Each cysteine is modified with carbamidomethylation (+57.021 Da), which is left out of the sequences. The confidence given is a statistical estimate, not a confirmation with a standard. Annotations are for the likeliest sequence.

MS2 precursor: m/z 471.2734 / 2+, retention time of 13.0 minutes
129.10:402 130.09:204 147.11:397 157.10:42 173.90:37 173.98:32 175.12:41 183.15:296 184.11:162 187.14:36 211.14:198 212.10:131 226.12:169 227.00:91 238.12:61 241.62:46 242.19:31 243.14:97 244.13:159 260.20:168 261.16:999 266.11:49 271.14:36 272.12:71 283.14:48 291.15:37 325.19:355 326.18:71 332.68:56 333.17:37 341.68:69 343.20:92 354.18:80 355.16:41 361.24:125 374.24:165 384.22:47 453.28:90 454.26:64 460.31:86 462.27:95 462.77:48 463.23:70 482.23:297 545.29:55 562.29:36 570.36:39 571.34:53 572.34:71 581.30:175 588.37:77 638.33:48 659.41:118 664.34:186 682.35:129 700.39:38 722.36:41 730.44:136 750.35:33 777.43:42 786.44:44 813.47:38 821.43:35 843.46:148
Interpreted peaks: 129.10: y1-H2O | 130.09: y1-NH3 | 147.11: y1 | 184.11: a2 | 212.10: b2 | 226.12: int(T[Dehydrated]AA) | 242.19: y2-H2O | 260.20: y2 | 266.11: b3-NH3 | 271.14: int(AAQ) | 283.14: b3 | 354.18: b4 | 361.24: y3 | 460.31: y4 | 462.27: precursor-H2O^2 | 482.23: b5 | 570.36: y5-H2O | 571.34: y5-NH3 | 581.30: b6 | 588.37: y5 | 659.41: y6 | 664.34: b7-H2O | 682.35: b7 | 730.44: y7 | 777.43: b8-H2O
Peptide call: QT[Dehydrated]AAQVTLK, very likely, 90%
Modifications: dehydration on T2
Monoisotopic mass: 940.5342 Da
Matched intensity: 46%
Cleavages seen: 7 of 8
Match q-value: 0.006
Neutral mass: 940.532 Da
Order not shown by the fragments: Q1-T2

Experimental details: Taxon: Homo sapiens. Conditions of this sample: treatment: bait: KAT6A-P300 fusion. Peptides were produced with trypsin as the protease. Mass spectrometer: Orbitrap Exploris 480. Fragmentation method: HCD.